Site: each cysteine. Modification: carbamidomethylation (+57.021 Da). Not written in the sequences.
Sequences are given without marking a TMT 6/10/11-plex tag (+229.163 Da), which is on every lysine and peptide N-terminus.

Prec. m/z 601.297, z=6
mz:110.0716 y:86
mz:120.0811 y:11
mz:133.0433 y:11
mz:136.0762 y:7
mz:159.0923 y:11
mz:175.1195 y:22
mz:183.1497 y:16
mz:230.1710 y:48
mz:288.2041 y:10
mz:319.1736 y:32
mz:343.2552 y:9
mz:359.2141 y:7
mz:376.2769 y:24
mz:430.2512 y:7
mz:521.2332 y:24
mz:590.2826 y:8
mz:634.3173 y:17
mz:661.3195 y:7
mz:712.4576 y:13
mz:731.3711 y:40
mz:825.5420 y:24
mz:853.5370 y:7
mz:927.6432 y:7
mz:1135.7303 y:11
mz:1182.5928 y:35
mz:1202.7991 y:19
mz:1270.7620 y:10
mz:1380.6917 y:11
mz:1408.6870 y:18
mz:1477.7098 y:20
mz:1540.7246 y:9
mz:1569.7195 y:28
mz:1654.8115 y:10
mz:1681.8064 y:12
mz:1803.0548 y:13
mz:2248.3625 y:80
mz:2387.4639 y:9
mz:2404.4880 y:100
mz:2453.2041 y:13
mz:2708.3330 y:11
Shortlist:
* EACAHLRDPECLLVATDRDPWHPLSDGSR	fairly high
Mods: only the fixed ones | Theoretical neutral mass: 3601.7357 Da | Bonds covered: 12 of 28 | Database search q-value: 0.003 | Source protein: Chronophin (PDXP, Q96GD0)
Peak annotations:
- immonium H, 110.0716
- immonium C(cam), 133.0433
- immonium W, 159.0923
- y1+, 175.1195
- intact tag, 230.1710
- y3+, 319.1736
- b1+, 359.2141
- b2+, 430.2512
- y5+, 521.2332
- b3+, 590.2826
- y6+, 634.3173
- b4+, 661.3195
- y7+, 731.3711
- b8+, 1182.5928
- a10+, 1380.6917
- b10+, 1408.6870
- b12+, 1681.8064

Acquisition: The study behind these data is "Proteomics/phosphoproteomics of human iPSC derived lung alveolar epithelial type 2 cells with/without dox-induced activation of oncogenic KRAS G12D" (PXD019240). The sample was taken from Homo sapiens. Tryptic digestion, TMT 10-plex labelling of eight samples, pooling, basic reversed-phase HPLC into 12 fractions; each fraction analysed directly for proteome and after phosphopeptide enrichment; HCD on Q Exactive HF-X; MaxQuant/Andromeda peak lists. The enzyme used for digestion was trypsin. The data come from Q Exactive HF-X. Where isotope peaks gave a fragment's charge, it was converted to its singly charged m/z.